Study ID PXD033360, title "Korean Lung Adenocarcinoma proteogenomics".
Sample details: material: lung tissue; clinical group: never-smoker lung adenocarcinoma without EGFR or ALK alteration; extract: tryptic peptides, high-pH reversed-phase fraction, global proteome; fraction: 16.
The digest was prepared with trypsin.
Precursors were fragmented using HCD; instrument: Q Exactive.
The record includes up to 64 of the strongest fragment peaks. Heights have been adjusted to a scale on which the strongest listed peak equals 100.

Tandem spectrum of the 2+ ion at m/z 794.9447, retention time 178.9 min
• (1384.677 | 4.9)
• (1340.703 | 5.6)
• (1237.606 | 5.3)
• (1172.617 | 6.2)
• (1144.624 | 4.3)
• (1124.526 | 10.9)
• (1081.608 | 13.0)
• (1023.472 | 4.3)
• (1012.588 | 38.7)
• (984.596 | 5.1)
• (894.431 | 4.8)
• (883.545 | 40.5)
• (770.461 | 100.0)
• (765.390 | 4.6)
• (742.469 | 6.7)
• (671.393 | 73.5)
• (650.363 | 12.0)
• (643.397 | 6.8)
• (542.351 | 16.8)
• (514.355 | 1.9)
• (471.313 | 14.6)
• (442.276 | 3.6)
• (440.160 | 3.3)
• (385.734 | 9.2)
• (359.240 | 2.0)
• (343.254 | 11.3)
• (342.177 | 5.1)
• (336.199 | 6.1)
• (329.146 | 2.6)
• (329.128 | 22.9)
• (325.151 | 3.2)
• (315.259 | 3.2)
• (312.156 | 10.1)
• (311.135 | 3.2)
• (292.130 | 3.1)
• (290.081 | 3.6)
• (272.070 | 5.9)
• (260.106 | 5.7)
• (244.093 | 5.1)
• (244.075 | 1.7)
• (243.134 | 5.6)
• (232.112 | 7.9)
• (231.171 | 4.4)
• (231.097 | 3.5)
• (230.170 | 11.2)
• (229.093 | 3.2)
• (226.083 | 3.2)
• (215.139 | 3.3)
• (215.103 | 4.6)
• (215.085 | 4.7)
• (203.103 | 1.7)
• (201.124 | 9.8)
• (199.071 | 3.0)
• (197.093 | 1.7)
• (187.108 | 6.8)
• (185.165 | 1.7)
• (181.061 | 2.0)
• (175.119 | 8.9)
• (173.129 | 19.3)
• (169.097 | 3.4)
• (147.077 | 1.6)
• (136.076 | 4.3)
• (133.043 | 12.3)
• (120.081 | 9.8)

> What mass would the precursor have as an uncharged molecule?
Neutral mass = 2 × (m/z − 1.00728) = 1587.875 Da.

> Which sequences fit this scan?
(tmt)-LQAEVLEC(cam)VSLV
Confidence: almost certain, 99%

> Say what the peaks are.
231.171  y2
343.254  b1
471.313  b2
542.351  b3
671.393  b4
770.461  b5
883.545  b6
1012.588  b7
1172.617  b8
1340.703  b10-H2O
315.259  a1
514.355  a3
643.397  a4
742.469  a5
984.596  a7
1144.624  a8
169.097  VS-H2O internal
173.129  SL-CO internal
187.108  VS internal
201.124  SL internal
215.139  LE-CO internal
232.112  C(cam)V-CO internal
243.134  LE internal
260.106  C(cam)V internal
272.070  EC(cam)-H2O internal
290.081  EC(cam) internal
311.135  QAE-H2O internal
329.146  QAE internal
133.043  imm. C(cam)
230.170  intact tag